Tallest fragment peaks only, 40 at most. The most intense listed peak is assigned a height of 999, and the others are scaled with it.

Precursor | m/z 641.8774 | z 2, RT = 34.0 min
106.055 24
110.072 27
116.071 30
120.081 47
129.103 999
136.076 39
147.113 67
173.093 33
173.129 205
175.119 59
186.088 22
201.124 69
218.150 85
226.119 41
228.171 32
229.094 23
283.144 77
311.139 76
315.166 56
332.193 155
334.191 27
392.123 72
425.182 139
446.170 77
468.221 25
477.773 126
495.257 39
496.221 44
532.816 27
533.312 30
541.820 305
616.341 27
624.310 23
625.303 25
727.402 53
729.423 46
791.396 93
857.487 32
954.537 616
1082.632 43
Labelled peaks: 175.119 -> y1, 616.341 -> y5, 729.423 -> y6, 857.487 -> y7, 954.537 -> y8, 477.773 -> y8 2+, 1082.632 -> y9, 541.820 -> y9 2+, 201.124 -> b2, 532.816 -> y9-H2O 2+, 533.312 -> y9-NH3 2+, 173.129 -> a2
Proposed peptide: TVKPQLQEIAR (99%)
PTMs: none; Chemical formula: C56H99N17O17; Calculated monoisotopic mass: 1281.7405 Da; Share of listed intensity explained: 39%; Backbone bonds with an ion: 6 of 10; Protein: PsbP C-terminal domain-containing protein (Esi_0368_0002, D8LLI1); Organism: Ectocarpus siliculosus

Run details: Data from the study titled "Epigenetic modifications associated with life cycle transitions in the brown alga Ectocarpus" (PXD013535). Organism(s): Ectocarpus siliculosus. Conditions of this sample: strain: Ec32; material: histones from isolated nuclei; extract: acid-extracted histones, SDS-PAGE gel band, protease digest. Proteins were proteolysed with trypsin. Run on Q Exactive HF-X, fragmented with HCD.